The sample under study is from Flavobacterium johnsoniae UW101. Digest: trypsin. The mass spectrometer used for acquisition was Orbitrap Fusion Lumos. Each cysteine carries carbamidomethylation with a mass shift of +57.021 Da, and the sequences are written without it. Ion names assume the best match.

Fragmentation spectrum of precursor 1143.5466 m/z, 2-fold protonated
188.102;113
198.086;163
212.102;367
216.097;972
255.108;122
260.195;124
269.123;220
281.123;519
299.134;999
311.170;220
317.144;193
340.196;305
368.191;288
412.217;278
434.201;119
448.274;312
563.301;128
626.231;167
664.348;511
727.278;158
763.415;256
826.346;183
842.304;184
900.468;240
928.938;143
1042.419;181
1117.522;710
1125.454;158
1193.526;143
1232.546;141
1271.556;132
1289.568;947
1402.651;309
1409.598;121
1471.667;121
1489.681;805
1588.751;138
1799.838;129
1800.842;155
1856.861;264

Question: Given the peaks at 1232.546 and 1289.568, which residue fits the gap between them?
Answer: Taking the difference yields 57.022, in agreement with glycine (G), residue mass 57.021.

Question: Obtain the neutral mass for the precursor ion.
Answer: From (m/z − 1.00728) × 2 we get 2285.079 Da.

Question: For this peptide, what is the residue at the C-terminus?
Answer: Lysine, written K.

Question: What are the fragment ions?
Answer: 260.195 is y2+, 448.274 is y4+, 563.301 is y5+, 664.348 is y6+, 763.415 is y7+, 900.468 is y8+, 1117.522 is y10+, 1232.546 is y11+, 1289.568 is y12+, 1402.651 is y13+, 1489.681 is y14+, 1588.751 is y15+, 1799.838 is y17+, 1856.861 is y18+, 928.938 is y18++, 216.097 is b2+, 317.144 is b3+, 1271.556 is y12-H2O+, 1471.667 is y14-H2O+, 198.086 is b2-H2O+, 299.134 is b3-H2O+, 412.217 is b4-H2O+, 188.102 is a2+, 212.102 is int PN, 269.123 is int GPN, 311.170 is int PNV, 368.191 is int GPNV, 1800.842 is y17+ isotope

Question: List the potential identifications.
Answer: {"NTTIGPNVSIGN(deam)GCHVTDSTIK": "99%"}